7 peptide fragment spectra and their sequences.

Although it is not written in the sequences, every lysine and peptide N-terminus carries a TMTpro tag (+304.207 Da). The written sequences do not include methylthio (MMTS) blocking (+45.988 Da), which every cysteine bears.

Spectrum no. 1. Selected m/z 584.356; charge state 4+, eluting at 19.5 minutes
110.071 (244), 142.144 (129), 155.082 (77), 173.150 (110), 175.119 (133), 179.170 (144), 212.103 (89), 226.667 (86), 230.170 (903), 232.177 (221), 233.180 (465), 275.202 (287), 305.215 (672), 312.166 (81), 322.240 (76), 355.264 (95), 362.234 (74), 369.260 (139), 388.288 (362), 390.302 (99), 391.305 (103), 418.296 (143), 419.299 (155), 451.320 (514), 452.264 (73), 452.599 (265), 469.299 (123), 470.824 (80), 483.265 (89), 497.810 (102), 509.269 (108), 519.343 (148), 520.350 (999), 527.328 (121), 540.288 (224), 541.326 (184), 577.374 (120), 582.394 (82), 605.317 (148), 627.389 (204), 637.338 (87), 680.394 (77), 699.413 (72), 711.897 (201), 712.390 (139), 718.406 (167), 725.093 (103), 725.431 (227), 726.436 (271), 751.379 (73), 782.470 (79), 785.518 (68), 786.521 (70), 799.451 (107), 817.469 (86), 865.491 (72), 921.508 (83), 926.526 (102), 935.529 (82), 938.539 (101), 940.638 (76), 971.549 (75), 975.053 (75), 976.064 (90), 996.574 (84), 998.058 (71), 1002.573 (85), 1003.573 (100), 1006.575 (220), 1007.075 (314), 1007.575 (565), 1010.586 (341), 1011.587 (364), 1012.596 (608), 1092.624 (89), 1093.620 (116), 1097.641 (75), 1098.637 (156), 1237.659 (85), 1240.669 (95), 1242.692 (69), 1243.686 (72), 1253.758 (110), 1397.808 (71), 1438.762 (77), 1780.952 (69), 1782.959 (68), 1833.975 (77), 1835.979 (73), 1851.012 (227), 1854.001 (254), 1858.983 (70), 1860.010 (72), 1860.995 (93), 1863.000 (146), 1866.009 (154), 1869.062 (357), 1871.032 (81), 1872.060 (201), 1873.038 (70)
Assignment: KAEGSPSEGKK
Reliability: probable, 90%
Monoisotopic mass: 2333.4061 Da
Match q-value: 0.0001
Protein match: Ribosome-binding protein 1 (RRBP1, Q9P2E9)
Peaks accounted for: tag ion = 305.215, y1 = 451.320, y6^2 = 627.389, b5^2 = 541.326, b1^2 = 369.260, b3^2 = 469.299, y6 = 1253.758, y10^2 = 799.451, b4^2 = 497.810, y3^2 = 470.824, y3 = 940.638, y8^2 = 699.413, y8 = 1397.808

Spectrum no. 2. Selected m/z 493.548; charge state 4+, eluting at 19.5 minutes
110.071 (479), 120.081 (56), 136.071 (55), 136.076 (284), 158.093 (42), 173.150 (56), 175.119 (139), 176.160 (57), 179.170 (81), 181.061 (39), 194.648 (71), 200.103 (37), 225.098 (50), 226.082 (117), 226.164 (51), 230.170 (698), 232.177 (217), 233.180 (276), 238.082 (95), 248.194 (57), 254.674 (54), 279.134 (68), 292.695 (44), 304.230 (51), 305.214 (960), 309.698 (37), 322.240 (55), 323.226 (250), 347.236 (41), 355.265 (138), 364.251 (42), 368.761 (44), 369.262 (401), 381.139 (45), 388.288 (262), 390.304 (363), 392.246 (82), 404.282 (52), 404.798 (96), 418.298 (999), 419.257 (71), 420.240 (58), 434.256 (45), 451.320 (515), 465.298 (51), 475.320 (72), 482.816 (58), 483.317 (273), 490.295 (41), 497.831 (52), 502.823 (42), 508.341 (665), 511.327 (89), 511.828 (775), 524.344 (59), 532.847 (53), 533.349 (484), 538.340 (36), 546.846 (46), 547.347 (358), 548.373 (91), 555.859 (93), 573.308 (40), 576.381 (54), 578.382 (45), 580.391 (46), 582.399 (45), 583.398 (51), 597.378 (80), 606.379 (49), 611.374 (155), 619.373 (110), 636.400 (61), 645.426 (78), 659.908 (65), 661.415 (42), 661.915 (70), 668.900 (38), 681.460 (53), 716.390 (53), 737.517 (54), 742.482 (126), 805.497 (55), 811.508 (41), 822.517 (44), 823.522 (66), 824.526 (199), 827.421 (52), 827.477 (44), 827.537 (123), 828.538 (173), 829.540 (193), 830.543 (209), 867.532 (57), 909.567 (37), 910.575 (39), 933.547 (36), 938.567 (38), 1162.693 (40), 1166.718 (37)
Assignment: KVEGAQNQGK
Reliability: confident, 99%
Monoisotopic mass: 1970.1731 Da
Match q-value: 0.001
Protein match: Ribosome-binding protein 1 (RRBP1, Q9P2E9)
Peaks accounted for: tag ion = 305.214, b4^2 = 511.828, y2 = 508.341, y1 = 451.320, b1^2 = 369.262, b5^2 = 547.347, b3^2 = 483.317, b6^2 = 611.374, y3-NH3 = 619.373, y3 = 636.400, y2^2 = 254.674, b1 = 737.517, y1^2 = 226.164, b4-H2O^2 = 502.823, b5-H2O^2 = 538.340

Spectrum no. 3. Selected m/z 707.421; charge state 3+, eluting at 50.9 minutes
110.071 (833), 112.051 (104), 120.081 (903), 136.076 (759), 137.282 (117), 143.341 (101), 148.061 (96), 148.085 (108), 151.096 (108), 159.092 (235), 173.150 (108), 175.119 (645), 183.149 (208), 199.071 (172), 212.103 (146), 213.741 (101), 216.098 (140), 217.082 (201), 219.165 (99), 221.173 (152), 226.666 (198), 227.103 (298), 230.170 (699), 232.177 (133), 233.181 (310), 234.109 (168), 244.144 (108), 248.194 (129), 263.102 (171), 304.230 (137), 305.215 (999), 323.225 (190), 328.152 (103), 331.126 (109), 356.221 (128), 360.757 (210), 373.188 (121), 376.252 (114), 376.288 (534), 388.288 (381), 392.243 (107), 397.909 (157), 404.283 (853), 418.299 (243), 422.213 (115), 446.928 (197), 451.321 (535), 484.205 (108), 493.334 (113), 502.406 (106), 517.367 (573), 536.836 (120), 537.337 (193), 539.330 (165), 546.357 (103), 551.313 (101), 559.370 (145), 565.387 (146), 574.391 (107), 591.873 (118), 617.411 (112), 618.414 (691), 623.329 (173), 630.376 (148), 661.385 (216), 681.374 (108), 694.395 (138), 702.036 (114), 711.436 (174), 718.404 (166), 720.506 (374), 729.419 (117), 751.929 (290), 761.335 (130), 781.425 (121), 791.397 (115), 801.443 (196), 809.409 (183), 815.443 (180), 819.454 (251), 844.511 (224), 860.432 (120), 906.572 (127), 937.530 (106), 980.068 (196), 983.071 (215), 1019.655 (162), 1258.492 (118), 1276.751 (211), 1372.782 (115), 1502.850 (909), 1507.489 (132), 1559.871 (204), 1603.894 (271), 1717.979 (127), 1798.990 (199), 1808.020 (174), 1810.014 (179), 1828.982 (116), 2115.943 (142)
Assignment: VLTPEEQLADKLR
Reliability: confident, 99%
Monoisotopic mass: 2119.2498 Da
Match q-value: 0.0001
Protein match: Eukaryotic translation initiation factor 3 subunit J (EIF3J, O75822)
Peaks accounted for: tag ion = 305.215, y10 = 1502.850, b1 = 404.283, b3 = 618.414, y1 = 175.119, b2 = 517.367, a1 = 376.288, y3 = 720.506, y10^2 = 751.929, y11 = 1603.894, b5 = 844.511, y8 = 1276.751, y3^2 = 360.757, y6 = 1019.655, y9-H2O^2 = 694.395, y5 = 906.572, int. PEEQ = 484.205, int. TPE = 328.152

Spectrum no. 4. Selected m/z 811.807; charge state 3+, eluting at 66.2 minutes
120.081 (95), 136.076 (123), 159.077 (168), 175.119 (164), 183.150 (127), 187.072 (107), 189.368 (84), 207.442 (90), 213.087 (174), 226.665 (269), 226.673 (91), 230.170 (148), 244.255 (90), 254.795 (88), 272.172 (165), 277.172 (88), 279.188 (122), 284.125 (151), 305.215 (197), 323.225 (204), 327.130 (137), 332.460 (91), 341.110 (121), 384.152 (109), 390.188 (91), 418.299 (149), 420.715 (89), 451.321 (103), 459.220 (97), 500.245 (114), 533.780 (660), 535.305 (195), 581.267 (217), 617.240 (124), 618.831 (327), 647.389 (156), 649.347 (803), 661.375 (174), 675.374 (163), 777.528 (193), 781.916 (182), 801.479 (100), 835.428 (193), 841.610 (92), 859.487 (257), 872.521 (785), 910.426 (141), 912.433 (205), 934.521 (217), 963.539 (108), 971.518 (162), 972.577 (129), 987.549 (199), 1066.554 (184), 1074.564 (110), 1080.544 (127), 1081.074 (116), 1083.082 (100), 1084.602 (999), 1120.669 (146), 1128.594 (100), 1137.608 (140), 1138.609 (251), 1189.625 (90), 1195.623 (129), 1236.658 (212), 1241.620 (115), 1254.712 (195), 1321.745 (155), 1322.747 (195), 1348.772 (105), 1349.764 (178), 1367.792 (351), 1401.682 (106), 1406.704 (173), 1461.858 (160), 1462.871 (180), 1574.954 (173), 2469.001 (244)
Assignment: TENPLILIDEVDKIGR
Reliability: confident, 99%
Monoisotopic mass: 2432.4136 Da
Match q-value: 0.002
Protein match: Lon protease homolog, mitochondrial (LONP1, P36776)
Peaks accounted for: b3 = 649.347, b5 = 859.487, tag ion = 305.215, b2 = 535.305, y4 = 777.528, y10 M+1 = 1462.871, y11 = 1574.954, y1 = 175.119, y10 = 1461.858, y7 = 1120.669, b6 = 972.577, y9 = 1348.772

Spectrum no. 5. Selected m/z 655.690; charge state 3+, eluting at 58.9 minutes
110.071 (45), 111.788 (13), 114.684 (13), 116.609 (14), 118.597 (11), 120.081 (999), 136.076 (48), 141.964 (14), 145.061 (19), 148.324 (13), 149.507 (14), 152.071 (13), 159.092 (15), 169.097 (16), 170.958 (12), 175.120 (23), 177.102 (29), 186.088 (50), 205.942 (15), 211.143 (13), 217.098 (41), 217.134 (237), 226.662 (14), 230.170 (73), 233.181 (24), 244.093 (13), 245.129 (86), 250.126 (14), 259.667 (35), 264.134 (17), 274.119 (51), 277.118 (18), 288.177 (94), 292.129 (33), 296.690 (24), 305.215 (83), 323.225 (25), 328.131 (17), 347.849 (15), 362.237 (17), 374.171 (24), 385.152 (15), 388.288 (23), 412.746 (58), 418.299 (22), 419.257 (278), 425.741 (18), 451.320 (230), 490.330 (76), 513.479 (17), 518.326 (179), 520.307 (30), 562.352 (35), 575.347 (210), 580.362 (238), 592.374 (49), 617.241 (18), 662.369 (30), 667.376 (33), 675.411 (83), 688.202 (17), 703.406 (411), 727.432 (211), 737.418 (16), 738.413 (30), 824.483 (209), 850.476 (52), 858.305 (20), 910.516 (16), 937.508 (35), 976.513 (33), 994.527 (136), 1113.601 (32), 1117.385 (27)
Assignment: NVGQFSGFPFEK
Reliability: confident, 99%
Monoisotopic mass: 1964.0653 Da
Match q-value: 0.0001
Protein match: Protein DEK (DEK, P35659)
Peaks accounted for: imm. F = 120.081, b4 = 703.406, b1 = 419.257, y2 = 580.362, int. FP-CO = 217.134, y1 = 451.320, y3 = 727.432, b3 = 575.347, y4 = 824.483, b2 = 518.326, b7 = 994.527, int. FP = 245.129, tag ion = 305.215, a4 = 675.411, a2 = 490.330, y4^2 = 412.746, b5 = 850.476, int. FSG-H2O = 274.119, int. GQ = 186.088, y2-H2O = 562.352, b6 = 937.508, b7-H2O = 976.513, int. FSG = 292.129, int. PFE = 374.171, int. SG = 145.061, int. FE = 277.118

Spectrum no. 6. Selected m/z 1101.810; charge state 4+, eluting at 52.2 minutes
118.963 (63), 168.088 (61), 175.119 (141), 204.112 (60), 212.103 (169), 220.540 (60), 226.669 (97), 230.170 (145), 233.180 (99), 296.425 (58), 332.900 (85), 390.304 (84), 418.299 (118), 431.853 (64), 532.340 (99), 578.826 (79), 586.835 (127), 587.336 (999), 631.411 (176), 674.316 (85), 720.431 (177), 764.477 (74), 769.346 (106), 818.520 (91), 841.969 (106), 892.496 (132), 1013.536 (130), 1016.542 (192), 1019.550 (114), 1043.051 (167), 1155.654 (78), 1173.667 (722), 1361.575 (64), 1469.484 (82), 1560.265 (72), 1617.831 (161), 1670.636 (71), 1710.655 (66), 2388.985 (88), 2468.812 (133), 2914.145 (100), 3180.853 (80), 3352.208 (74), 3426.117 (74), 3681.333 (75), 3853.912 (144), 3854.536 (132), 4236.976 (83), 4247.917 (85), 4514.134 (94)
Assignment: LNVFKNDQDTWDYTNPNLSGQGDPGSNPNKR
Reliability: probable, 90%
Monoisotopic mass: 4403.2352 Da
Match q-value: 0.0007
Protein match: Heterogeneous nuclear ribonucleoprotein L (HNRNPL, P14866)
Peaks accounted for: y8^2 = 587.336, y8 = 1173.667, b7^2 = 720.431, b3 = 631.411, int. NP = 212.103, b12^2 = 1043.051, y13 = 1617.831, y1 = 175.119, b10^2 = 892.496, b1 = 418.299, b9^2 = 841.969, b2 = 532.340, y4 = 818.520, a1 = 390.304, y8-NH3^2 = 578.826, y8-H2O = 1155.654

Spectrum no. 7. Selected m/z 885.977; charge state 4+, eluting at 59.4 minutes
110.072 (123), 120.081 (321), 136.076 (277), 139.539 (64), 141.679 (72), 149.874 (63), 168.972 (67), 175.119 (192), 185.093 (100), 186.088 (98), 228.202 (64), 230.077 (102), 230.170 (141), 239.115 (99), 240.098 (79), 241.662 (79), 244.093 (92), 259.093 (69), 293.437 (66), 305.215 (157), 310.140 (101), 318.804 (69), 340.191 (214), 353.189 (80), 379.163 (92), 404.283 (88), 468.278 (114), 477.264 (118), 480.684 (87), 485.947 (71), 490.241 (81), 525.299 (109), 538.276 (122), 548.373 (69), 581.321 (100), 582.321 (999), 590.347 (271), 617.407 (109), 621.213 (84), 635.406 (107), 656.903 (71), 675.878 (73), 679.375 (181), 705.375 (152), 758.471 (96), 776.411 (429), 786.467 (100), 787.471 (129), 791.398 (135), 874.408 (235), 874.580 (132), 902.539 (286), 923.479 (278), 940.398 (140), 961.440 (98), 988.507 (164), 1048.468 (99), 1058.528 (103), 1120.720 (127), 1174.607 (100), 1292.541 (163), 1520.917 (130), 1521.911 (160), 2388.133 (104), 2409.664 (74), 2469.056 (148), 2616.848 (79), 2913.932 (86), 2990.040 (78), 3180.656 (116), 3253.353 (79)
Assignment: YGGPPPDSVYSGQQPSVGTEIFVGKIPR
Reliability: probable, 90%
Monoisotopic mass: 3539.8910 Da
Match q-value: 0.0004
Protein match: Heterogeneous nuclear ribonucleoprotein Q (SYNCRIP, O60506)
Peaks accounted for: b3 = 582.321, imm. F = 120.081, y14^2 = 902.539, imm. Y = 136.076, y1 = 175.119, b4 = 679.375, b7 = 988.507, y11 M+1 = 1521.911, tag ion = 305.215, y5 = 874.580, y11 = 1520.917, y7 = 1120.720, b1 = 468.278, y8^2 = 617.407, b2 = 525.299, int. PPD = 310.140, b9 = 1174.607

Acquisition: The sample derives from Homo sapiens. Experimental condition: strain: LNCaP; material: nuclear lysate. Protease: trypsin. How were the spectra acquired? On Orbitrap Exploris 480, using HCD.